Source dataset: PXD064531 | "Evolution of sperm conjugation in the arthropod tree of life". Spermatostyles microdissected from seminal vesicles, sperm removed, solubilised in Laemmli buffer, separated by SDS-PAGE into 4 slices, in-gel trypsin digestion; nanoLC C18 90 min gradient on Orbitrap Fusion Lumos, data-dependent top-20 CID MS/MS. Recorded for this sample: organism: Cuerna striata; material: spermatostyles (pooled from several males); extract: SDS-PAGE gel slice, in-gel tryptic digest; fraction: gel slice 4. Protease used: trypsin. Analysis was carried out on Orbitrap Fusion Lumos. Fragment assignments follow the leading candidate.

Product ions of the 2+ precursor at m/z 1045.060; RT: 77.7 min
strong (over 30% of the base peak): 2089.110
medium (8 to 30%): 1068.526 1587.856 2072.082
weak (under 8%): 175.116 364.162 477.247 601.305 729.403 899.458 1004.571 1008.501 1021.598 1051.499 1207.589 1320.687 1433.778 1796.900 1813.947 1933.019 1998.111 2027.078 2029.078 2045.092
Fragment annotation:
m/z 175.116: y1
m/z 364.162: int. PEH
m/z 477.247: int. PEHL
m/z 601.305: y7
m/z 1004.571: b8-NH3
m/z 1021.598: b8
m/z 1051.499: y11-NH3
m/z 1068.526: y11
m/z 1207.589: y12-NH3
m/z 1320.687: y13-NH3
m/z 1433.778: y14-NH3
m/z 1587.856: y15
m/z 1813.947: y17
m/z 2089.110: p
First choice: KFPEHLLRPPC(+57.02)LPGGGTGR
Confidence: 90%
Formula: C93H149N29O24S; Theoretical neutral mass: 2088.1051 Da; Intensity explained: 87%; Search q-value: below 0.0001; Stretches of unproven order: K1-F2, P3-E4, H5-R8, P9-L12, P13-G18